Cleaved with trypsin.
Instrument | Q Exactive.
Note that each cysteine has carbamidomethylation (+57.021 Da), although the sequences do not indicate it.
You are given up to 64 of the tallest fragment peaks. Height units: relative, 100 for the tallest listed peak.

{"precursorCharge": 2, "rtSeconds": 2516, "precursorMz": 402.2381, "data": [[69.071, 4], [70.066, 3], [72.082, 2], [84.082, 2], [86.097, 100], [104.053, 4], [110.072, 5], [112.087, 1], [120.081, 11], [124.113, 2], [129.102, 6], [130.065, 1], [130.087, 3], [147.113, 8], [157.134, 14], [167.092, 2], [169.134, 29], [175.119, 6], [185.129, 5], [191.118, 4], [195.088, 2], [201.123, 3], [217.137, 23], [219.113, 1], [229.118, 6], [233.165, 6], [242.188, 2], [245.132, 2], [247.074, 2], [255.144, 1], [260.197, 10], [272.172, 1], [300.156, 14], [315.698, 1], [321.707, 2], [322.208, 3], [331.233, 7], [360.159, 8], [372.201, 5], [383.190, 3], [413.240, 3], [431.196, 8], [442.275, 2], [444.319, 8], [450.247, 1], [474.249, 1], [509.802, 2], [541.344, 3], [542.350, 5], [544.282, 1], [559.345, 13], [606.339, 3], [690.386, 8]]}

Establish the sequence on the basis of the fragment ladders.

Precursor: m/z 402.2381; charge: 2+; neutral mass: 802.462 Da.

The y series goes from the C-terminus, and its starting value is water plus a proton (19.018):
y1 147.113: +128.095 = K
y2 260.197: +113.084 = L/I
y3 331.233: +71.036 = A
y4 444.319: +113.086 = L/I
y5 559.345: +115.026 = D
y6 690.386: +131.041 = M
Last y ion to MH+: 113.08 = L/I

b-ion ladder, read starting at the N-terminus, from a single proton (1.007):
b2 245.132: +244.125 = a gap that fits F + P, or L/I + M (order open)
b3 360.159: +115.027 = D
b5 544.282: +184.123 = a gap that fits A + L/I (order open)
End of the b ladder to MH+ - H2O: 241.18 = a gap that fits K + L/I (order open)

For the matched peptide, IMDLALK, the calculated mass is 802.462 Da. These steps cannot tell L from I.

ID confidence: 0.99
Fragment assignments: 84.082 = immonium K-NH3; 86.097 = immonium L/I; 104.053 = immonium M; 129.102 = y1-H2O; 130.087 = y1-NH3; 147.113 = y1; 157.134 = int LA-CO; 185.129 = int LA; 201.123 = int DL-CO; 217.137 = a2; 229.118 = int DL; 242.188 = y2-H2O; 245.132 = b2; 247.074 = int MD; 260.197 = y2; 300.156 = int DLA; 331.233 = y3; 360.159 = b3; 413.240 = int DLAL; 431.196 = int MDLA; 444.319 = y4; 544.282 = b5; 559.345 = y5; 690.386 = y6